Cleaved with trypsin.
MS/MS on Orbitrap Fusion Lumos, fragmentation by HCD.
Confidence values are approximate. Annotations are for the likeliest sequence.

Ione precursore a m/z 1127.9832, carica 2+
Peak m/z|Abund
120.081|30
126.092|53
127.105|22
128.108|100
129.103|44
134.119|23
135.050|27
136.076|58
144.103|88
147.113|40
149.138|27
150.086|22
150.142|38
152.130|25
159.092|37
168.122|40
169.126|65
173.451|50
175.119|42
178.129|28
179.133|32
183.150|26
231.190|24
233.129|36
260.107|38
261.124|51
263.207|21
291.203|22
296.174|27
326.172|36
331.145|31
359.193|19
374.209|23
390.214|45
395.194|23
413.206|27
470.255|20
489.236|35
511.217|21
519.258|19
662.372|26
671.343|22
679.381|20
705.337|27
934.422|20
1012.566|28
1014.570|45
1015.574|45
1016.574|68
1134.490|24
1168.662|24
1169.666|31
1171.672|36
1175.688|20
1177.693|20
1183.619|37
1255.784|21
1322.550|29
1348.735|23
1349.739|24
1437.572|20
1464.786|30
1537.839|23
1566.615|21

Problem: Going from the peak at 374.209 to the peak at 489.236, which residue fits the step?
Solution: The spacing of 115.027 matches aspartate (D), whose residue mass is 115.027.

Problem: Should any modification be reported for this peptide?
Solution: The answer is no.

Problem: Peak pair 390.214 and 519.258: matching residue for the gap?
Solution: The two peaks differ by 129.044; this matches glutamate (E), residue mass 129.043.

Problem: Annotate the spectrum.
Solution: y1 +K at 147.113, y3 +GW at 390.214, y4 +E at 519.258, y5 +W at 705.337, y9 at 1134.490, y11 +GM at 1322.550, y12 +D at 1437.572, y13 +E at 1566.615, b2 +YP at 261.124, b3 +I at 374.209, b4 +D at 489.236, y1-H2O at 129.103, b6-H2O at 671.343, a2 at 233.129, internal GMA at 260.107, internal PID at 326.172, internal PIDS at 413.206, Y immonium at 136.076, W immonium at 159.092

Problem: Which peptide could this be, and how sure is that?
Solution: {"YPIDSIEDGMAENDWEGWK": "99%"}

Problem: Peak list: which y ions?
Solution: y1, y3, y4, y5, y9, y11, y12 and y13.

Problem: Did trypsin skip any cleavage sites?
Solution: None.

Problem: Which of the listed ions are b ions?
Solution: b2, b3 and b4.

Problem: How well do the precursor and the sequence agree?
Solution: m/z calculated: 1127.9835. Resulting error: -0.3 ppm.